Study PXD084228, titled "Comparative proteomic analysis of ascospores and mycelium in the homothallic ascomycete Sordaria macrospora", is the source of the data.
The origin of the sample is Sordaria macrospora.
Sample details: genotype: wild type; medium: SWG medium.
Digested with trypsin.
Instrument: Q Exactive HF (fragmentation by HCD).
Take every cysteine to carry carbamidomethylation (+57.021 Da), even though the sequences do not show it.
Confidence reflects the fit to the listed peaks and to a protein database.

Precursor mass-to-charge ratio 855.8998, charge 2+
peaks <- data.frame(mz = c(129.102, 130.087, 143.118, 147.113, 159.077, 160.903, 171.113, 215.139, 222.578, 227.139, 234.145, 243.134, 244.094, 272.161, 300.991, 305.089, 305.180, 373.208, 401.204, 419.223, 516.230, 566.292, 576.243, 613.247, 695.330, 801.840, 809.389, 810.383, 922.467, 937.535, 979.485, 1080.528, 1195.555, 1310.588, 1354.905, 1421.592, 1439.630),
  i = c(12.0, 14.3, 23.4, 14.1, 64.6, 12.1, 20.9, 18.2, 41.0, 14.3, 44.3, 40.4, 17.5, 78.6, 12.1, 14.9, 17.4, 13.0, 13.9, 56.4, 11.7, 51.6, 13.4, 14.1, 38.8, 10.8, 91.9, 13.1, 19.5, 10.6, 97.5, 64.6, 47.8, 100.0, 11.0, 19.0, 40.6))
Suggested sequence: TGLEDDTGINEFNASK (confident, 99%)
Formula: C71H111N19O30
Calculated mass: 1709.7744 Da
Precursor mass error: +6.2 ppm
Intensity explained: 78%
Source protein: Uncharacterized protein (SMACR_09109, A0A8S8ZIB2)
Taxon: Sordaria macrospora
Order taken from the database: T1-G2, I9-N10
Peak identities:
147.113,y(1)+
234.145,y(2)+
305.180,y(3)+
419.223,y(4)+
566.292,y(5)+
695.330,y(6)+
922.467,y(8)+
979.485,y(9)+
1080.528,y(10)+
1195.555,y(11)+
1310.588,y(12)+
1439.630,y(13)+
159.077,b(2)+
272.161,b(3)+
401.204,b(4)+
516.230,b(5)+
129.102,y(1)-H2O+
130.087,y(1)-NH3+
613.247,b(6)-H2O+
373.208,a(4)+
143.118,internal GL-CO
171.113,internal GL
215.139,internal LE-CO
243.134,internal LE
244.094,internal NE